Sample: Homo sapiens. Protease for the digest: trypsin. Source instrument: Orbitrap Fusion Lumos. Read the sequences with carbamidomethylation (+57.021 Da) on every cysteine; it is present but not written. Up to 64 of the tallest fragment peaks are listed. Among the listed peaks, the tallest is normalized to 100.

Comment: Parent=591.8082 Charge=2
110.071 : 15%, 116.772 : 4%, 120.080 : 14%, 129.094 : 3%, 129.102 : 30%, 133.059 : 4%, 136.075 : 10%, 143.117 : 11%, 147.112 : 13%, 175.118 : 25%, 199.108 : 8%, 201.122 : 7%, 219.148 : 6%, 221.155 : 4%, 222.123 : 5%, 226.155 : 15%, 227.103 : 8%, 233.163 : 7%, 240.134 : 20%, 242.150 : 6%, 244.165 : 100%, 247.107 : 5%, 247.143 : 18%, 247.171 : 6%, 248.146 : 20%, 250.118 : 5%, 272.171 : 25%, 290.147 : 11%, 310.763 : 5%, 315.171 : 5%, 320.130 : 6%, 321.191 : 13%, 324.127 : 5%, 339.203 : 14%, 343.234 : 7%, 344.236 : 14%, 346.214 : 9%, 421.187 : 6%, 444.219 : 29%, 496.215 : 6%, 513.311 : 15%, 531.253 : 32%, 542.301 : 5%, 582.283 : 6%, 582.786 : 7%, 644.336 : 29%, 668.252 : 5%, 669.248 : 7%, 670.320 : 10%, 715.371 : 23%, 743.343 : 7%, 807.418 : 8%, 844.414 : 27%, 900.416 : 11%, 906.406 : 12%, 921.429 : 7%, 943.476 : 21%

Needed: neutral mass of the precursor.
M = (m/z − 1.00728) × 2 = 1181.602 Da.

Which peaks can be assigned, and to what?
y1 +R at 175.118; y2 +D at 290.147; y4 +PG at 444.219; y5 +S at 531.253; y6 +L at 644.336; y7 +A at 715.371; y8 +E at 844.414; y9 +V at 943.476; b2 +[Gln->pyro-Glu]-QK at 240.134; b3 +V at 339.203; b2-18 at 222.123; b3-18 at 321.191

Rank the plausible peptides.
[Gln->pyro-Glu]-QKVEALSPGDR [confident]